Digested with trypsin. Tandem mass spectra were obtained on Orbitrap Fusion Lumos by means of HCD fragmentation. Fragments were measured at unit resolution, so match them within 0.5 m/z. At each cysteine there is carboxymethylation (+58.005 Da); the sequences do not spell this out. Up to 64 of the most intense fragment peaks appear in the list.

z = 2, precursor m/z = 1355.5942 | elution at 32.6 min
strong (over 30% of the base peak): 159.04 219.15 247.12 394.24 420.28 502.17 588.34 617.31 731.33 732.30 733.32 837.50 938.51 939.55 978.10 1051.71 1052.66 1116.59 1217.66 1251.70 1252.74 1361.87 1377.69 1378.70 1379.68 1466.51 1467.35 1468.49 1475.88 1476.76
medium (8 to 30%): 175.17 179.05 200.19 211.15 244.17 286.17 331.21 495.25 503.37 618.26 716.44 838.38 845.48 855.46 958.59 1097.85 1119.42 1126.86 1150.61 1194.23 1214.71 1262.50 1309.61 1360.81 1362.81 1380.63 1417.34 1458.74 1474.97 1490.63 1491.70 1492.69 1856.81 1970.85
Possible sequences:
#1 M[+15.9949]VFTSSADGGSYICTGTLLN[+0.9840]N[+0.9840]GNSPK (0.80)
#2 M[+15.9949]VFTSSADGGSYICTGTLLNN[+0.9840]GN[+0.9840]SPK (0.10)
#3 M[+15.9949]VFTSSADGGSYICTGTLLN[+0.9840]NGN[+0.9840]SPK (0.05)
The doubt is over which residue is modified.
Fragment assignments under the best match:
* 219.15 = a2
* 244.17 = y2
* 247.12 = b2
* 331.21 = y3
* 394.24 = b3
* 495.25 = b4
* 502.17 = y5
* 617.31 = y6
* 618.26 = y6 13C
* 732.30 = y7
* 733.32 = y7 13C
* 845.48 = y8
* 855.46 = b8
* 958.59 = y9
* 1116.59 = y11
* 1217.66 = y12
* 1378.70 = y13
* 1379.68 = y13 13C
* 1491.70 = y14
* 1492.69 = y14 13C
* 1970.85 = y19